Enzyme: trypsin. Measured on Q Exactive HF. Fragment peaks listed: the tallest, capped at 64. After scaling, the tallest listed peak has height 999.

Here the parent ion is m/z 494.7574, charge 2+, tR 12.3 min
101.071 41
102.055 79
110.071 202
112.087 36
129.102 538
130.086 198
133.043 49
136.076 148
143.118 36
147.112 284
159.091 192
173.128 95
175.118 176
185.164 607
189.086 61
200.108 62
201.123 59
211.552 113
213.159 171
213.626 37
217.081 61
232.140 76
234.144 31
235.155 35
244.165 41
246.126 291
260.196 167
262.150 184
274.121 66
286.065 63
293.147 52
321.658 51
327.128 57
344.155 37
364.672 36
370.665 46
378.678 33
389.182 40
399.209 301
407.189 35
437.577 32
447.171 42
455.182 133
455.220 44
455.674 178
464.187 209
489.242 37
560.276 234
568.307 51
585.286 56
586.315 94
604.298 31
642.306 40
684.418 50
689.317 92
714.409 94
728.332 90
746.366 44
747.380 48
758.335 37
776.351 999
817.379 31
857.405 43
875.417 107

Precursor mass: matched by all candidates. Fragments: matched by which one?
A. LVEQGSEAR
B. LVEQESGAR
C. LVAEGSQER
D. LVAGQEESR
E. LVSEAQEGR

Choice E (LVSEAQEGR). Per candidate, the matched b and y ions number 4 for A, 4 for B, 4 for C, 5 for D and 8 for E.

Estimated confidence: 99%
Peak assignments: 101.071 [Q immonium], 102.055 [E immonium], 112.087 [R-NH3 immonium], 175.118 [y1], 185.164 [a2], 213.159 [b2], 232.140 [y2], 344.155 [y3-NH3], 489.242 [y4], 560.276 [y5], 689.317 [y6], 758.335 [y7-H2O], 776.351 [y7], 857.405 [y8-H2O], 875.417 [y8]